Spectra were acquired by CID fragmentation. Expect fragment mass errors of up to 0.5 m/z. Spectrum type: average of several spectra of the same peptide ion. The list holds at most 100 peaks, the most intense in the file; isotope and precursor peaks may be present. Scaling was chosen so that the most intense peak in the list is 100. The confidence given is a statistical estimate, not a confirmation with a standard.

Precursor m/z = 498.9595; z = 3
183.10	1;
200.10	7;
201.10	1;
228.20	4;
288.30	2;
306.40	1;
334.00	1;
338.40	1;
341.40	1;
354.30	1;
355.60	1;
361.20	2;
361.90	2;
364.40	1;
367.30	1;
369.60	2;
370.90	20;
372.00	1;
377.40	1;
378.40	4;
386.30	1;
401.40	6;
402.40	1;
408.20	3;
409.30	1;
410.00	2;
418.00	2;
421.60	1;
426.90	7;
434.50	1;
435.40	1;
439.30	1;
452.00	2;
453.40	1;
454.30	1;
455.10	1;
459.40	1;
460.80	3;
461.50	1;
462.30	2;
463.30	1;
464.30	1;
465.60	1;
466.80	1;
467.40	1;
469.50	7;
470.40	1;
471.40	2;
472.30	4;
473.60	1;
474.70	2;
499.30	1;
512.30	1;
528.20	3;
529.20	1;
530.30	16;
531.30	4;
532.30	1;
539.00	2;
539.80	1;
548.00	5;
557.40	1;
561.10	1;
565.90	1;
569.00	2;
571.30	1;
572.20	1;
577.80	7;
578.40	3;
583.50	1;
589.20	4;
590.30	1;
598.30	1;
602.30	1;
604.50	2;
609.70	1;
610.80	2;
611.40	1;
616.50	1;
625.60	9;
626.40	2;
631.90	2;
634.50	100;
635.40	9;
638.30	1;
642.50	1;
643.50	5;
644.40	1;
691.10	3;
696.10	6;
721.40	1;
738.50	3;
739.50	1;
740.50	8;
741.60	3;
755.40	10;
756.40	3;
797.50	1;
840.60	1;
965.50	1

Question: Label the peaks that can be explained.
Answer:
- 401.40: y3 +ILR
- 530.30: y4 +E
- 643.50: y5 +L
- 740.50: y6 +P
- 370.90: y6^2
- 577.80: y9^2 +REE
- 634.50: y10^2 +L
- 691.10: y11^2 +L
- 228.20: b2 +NL
- 755.40: b6
- 378.40: b6^2
- 548.00: b9^2 +PLE
- 604.50: b10^2 +I
- 625.60: y10-H2O^2
- 200.10: a2
- 402.40: y3+i
- 531.30: y4+i
- 644.40: y5+i
- 741.60: y6+i
- 756.40: b6+i

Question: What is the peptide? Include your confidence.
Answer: NLLREEPLEILR
Confidence in the match: almost certain, 99%

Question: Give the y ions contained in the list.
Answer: y3, y4, y5, y6, y9, y10 and y11.

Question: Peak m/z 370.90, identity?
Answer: You are looking at y6^2 at m/z 370.90, which corresponds to the last 6 residues (PLEILR), charge 2+.

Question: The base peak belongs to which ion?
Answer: For m/z 634.50, the assignment is y10^2: the last 10 residues (LREEPLEILR), charge 2+.

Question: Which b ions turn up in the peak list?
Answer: b2, b6, b9 and b10.